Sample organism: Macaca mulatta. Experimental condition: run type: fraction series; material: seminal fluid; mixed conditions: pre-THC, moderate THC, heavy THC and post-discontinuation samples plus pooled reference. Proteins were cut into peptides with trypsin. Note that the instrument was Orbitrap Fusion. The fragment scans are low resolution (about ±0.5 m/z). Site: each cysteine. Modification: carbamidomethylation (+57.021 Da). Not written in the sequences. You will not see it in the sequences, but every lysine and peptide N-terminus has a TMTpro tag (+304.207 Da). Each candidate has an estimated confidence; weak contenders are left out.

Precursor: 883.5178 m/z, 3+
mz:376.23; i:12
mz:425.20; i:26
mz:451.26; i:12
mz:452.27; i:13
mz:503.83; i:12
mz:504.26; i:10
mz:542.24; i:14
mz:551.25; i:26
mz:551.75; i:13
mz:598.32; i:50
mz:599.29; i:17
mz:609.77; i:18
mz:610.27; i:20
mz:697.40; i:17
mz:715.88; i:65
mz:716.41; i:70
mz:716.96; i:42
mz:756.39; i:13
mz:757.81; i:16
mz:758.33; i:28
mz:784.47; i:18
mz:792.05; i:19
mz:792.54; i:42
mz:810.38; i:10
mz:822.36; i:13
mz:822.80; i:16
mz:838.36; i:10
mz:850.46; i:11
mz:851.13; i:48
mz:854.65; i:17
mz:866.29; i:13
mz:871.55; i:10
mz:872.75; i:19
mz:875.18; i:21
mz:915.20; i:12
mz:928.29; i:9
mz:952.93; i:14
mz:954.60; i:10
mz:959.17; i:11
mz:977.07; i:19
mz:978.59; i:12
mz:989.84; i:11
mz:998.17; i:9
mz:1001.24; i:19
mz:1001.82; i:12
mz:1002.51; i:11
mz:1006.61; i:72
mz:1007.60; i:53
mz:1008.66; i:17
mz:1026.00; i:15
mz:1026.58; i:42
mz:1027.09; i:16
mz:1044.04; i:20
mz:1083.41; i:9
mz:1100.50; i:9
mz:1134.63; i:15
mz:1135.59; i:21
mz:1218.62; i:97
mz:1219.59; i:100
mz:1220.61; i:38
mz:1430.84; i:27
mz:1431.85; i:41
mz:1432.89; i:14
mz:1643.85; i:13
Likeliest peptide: APPSVFSEVPQAQPVLVFK (99%)
Modifications: only the fixed ones
Elemental formula: C113[13C]14H200N24[15N]4O32
Monoisotopic mass: 2647.5235 Da
Matched intensity: 40%
Bond coverage: 9 of 18
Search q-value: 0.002
Neutral mass: 2647.532 Da
Peak assignments:
mz:376.23; i:12; assignment:b1
mz:425.20; i:26; assignment:?
mz:451.26; i:12; assignment:y1
mz:452.27; i:13; assignment:?
mz:503.83; i:12; assignment:y6++
mz:504.26; i:10; assignment:?
mz:542.24; i:14; assignment:a3
mz:551.25; i:26; assignment:?
mz:551.75; i:13; assignment:?
mz:598.32; i:50; assignment:y2
mz:599.29; i:17; assignment:y2 M+1
mz:609.77; i:18; assignment:?
mz:610.27; i:20; assignment:b9++
mz:697.40; i:17; assignment:y3
mz:715.88; i:65; assignment:?
mz:716.41; i:70; assignment:y10++
mz:716.96; i:42; assignment:?
mz:756.39; i:13; assignment:b5
mz:757.81; i:16; assignment:?
mz:758.33; i:28; assignment:b12++
mz:784.47; i:18; assignment:?
mz:792.05; i:19; assignment:?
mz:792.54; i:42; assignment:y4-H2O
mz:810.38; i:10; assignment:y4
mz:822.36; i:13; assignment:b13++
mz:822.80; i:16; assignment:?
mz:838.36; i:10; assignment:?
mz:850.46; i:11; assignment:?
mz:851.13; i:48; assignment:?
mz:854.65; i:17; assignment:?
mz:866.29; i:13; assignment:?
mz:871.55; i:10; assignment:?
mz:872.75; i:19; assignment:?
mz:875.18; i:21; assignment:?
mz:915.20; i:12; assignment:?
mz:928.29; i:9; assignment:?
mz:952.93; i:14; assignment:?
mz:954.60; i:10; assignment:?
mz:959.17; i:11; assignment:?
mz:977.07; i:19; assignment:?
mz:978.59; i:12; assignment:?
mz:989.84; i:11; assignment:?
mz:998.17; i:9; assignment:?
mz:1001.24; i:19; assignment:?
mz:1001.82; i:12; assignment:?
mz:1002.51; i:11; assignment:?
mz:1006.61; i:72; assignment:y6
mz:1007.60; i:53; assignment:y6 M+1
mz:1008.66; i:17; assignment:?
mz:1026.00; i:15; assignment:b17++
mz:1026.58; i:42; assignment:?
mz:1027.09; i:16; assignment:?
mz:1044.04; i:20; assignment:?
mz:1083.41; i:9; assignment:?
mz:1100.50; i:9; assignment:?
mz:1134.63; i:15; assignment:y7
mz:1135.59; i:21; assignment:?
mz:1218.62; i:97; assignment:b9
mz:1219.59; i:100; assignment:?
mz:1220.61; i:38; assignment:?
mz:1430.84; i:27; assignment:y10
mz:1431.85; i:41; assignment:?
mz:1432.89; i:14; assignment:?
mz:1643.85; i:13; assignment:?